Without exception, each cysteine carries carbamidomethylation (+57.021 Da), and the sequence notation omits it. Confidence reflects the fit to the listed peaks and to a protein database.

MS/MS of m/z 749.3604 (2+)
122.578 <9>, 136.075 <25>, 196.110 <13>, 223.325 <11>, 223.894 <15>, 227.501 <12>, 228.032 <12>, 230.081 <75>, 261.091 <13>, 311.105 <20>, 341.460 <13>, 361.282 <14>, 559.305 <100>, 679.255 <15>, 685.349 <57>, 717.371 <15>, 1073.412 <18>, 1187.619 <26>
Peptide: YM(ox)AEDVTIPVSEK
Confidence: weak
Other possibilities: none close
Precursor neutral mass: 1496.706 Da
Fragment assignments: 559.305 = y5, 1187.619 = y11, 311.105 = b2, 136.075 = Y immonium

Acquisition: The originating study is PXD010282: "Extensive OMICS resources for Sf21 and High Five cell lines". The study's record names Spodoptera frugiperda and Trichoplusia ni. Conditions of this sample: strain: High Five; material: cells; extract: tryptic peptides, high pH reversed-phase prefractionated; method: MaxQuant Andromeda peak list, HCD FTMS. Peptides were produced with trypsin as the protease. Processing: isotope clusters collapsed and converted to charge 1; other peaks left as measured.